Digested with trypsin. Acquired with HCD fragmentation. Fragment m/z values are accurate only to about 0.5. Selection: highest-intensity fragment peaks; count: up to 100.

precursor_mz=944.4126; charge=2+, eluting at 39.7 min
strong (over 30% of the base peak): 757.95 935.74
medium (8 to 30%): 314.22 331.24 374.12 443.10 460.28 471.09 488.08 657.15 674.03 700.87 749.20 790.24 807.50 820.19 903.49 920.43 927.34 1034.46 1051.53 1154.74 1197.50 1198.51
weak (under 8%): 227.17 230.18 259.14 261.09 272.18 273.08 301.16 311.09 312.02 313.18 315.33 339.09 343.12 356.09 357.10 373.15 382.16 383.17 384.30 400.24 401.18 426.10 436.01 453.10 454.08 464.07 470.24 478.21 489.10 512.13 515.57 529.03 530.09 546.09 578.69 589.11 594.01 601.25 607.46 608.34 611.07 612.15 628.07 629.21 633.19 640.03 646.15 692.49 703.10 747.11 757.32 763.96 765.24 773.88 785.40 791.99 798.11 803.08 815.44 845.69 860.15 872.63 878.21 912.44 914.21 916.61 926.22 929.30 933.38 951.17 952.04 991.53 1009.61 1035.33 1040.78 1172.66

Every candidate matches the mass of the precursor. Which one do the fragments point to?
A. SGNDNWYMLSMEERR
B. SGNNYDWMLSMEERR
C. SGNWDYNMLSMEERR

Result: A, SGNDNWYMLSMEERR.

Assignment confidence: near certain
Identified fragments:
259.14	b3
314.22	y2-NH3
331.24	y2
356.09	b4-H2O
357.10	b4-NH3
374.12	b4
460.28	y3
470.24	b5-H2O
471.09	b5-NH3
488.08	b5
657.15	b6-NH3
700.87	y10++
757.95	y11++
807.50	y6
903.49	y7-NH3
920.43	y7
935.74	precursor-H2O++
1034.46	y8-NH3
1035.33	y8-NH3 M+1
1051.53	y8
1197.50	y9-NH3
1198.51	y9-NH3 M+1